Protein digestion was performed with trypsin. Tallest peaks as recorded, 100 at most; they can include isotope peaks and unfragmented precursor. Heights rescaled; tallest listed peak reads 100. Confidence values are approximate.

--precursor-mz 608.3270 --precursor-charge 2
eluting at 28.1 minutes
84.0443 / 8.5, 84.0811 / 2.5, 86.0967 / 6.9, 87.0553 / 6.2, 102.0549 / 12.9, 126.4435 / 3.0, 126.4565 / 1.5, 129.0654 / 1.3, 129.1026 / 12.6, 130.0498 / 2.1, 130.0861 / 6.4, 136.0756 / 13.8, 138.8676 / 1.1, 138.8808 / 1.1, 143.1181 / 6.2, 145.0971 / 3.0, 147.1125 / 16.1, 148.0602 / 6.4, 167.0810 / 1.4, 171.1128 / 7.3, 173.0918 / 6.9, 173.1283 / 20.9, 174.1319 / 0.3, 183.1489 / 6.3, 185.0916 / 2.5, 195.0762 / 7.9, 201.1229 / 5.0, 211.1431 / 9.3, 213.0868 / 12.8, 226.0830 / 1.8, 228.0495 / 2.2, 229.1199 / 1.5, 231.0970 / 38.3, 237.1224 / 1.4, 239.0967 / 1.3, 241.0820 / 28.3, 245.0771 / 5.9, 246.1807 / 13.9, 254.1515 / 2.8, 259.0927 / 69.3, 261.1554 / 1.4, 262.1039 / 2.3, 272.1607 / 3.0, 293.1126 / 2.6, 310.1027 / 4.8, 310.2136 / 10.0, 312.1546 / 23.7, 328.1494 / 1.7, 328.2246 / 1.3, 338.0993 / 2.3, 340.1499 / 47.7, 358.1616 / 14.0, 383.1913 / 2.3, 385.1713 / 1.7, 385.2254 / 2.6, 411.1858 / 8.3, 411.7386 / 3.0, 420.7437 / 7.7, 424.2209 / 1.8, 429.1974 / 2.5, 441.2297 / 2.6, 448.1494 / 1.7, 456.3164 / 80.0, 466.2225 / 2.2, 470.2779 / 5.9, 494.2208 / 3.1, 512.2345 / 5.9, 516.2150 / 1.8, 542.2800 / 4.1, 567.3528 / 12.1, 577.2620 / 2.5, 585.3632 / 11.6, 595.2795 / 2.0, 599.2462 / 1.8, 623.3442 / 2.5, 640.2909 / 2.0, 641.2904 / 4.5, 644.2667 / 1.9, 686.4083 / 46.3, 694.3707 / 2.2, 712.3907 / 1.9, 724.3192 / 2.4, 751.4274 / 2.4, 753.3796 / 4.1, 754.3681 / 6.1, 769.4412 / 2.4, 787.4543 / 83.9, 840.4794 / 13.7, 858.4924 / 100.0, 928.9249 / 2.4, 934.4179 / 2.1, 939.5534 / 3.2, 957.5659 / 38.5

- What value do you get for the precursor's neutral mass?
  Evaluating 2 × (m/z − 1.00728) gives 1214.639 Da.

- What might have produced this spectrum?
  EEVATTEPIVK (confidence 99%)

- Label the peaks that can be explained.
  147.11  y1
246.18  y2
456.32  y4
585.36  y5
686.41  y6
787.45  y7
858.49  y8
957.57  y9
259.09  b2
358.16  b3
429.20  b4
129.10  y1-H2O
130.09  y1-NH3
567.35  y5-H2O
769.44  y7-H2O
385.23  y7-H2O++
840.48  y8-H2O
420.74  y8-H2O++
939.55  y9-H2O
470.28  y9-H2O++
241.08  b2-H2O
340.15  b3-H2O
411.19  b4-H2O
512.23  b5-H2O
102.05  a1
231.10  a2
143.12  int. VA-CO
145.10  int. AT-CO
171.11  int. VA
173.09  int. AT
183.15  int. PI-CO
201.12  int. EV-CO
211.14  int. PI
229.12  int. EV
254.15  int. VAT-H2O
272.16  int. VAT
310.21  int. PIV
328.15  int. TEP
84.04  imm(E-H2O)
84.08  imm(K-NH3)
86.10  imm(L/I)

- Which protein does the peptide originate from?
  PH domain-containing protein (SMACR_00211, A0A8S9A1B3), residues 266 to 276.